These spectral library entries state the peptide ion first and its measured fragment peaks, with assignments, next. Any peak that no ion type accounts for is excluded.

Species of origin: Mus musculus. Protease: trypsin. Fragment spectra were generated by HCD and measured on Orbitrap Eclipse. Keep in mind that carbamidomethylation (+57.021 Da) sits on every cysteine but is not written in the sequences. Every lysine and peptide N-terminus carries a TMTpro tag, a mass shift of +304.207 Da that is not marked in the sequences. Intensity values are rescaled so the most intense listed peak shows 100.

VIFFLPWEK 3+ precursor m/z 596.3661
ion at 120.081, 46 [imm(F)] | ion at 159.092, 10 [imm(W)] | ion at 256.145, 21 [internal PW-CO] | ion at 284.140, 14 [internal PW] | ion at 305.215, 13 [intact tag]
ion at 316.130, 2 [internal WE] | ion at 375.212, 7 [y3-NH3++] | ion at 376.288, 20 [a1+] | ion at 383.725, 2 [y3++] | ion at 404.283, 56 [b1+]
ion at 413.182, 3 [internal PWE] | ion at 432.251, 8 [y4++] | ion at 451.320, 34 [y1+] | ion at 489.372, 4 [a2+] | ion at 517.367, 66 [b2+]
ion at 562.353, 9 [y2-H2O+] | ion at 580.363, 52 [y2+] | ion at 636.441, 15 [a3+] | ion at 664.436, 100 [b3+] | ion at 749.416, 1 [y3-NH3+]
ion at 766.442, 34 [y3+] | ion at 783.509, 22 [a4+] | ion at 811.504, 54 [b4+] | ion at 863.495, 27 [y4+] | ion at 896.593, 3 [a5+]
ion at 924.588, 10 [b5+]
Confidence in the match: 0.99

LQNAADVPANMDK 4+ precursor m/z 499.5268
ion at 141.102, 21 [internal PA-CO] | ion at 158.093, 5 [internal NA-CO] | ion at 169.097, 27 [internal PA] | ion at 186.087, 7 [internal NA] | ion at 258.109, 7 [internal AAD]
ion at 283.141, 35 [internal PAN] | ion at 305.215, 47 [intact tag] | ion at 372.152, 6 [internal NAAD] | ion at 390.304, 15 [a1+] | ion at 414.181, 4 [internal PANM]
ion at 418.299, 93 [b1+] | ion at 451.320, 100 [y1+] | ion at 481.752, 8 [y6-NH3++] | ion at 490.264, 17 [y6++] | ion at 518.363, 6 [a2+]
ion at 529.208, 6 [internal PANMD] | ion at 546.357, 82 [b2+] | ion at 566.347, 94 [y2+] | ion at 632.405, 6 [a3+] | ion at 643.374, 7 [b3-NH3+]
ion at 660.400, 62 [b3+] | ion at 697.388, 26 [y3+] | ion at 714.411, 7 [b4-NH3+] | ion at 731.438, 13 [b4+] | ion at 794.404, 6 [y4-NH3+]
ion at 811.431, 19 [y4+] | ion at 865.442, 6 [y5-NH3+] | ion at 882.467, 13 [y5+] | ion at 900.475, 20 [b6-NH3+] | ion at 917.502, 53 [b6+]
ion at 979.521, 12 [y6+] | ion at 999.544, 8 [b7-NH3+] | ion at 1016.570, 16 [b7+]
Confidence in the match: 0.99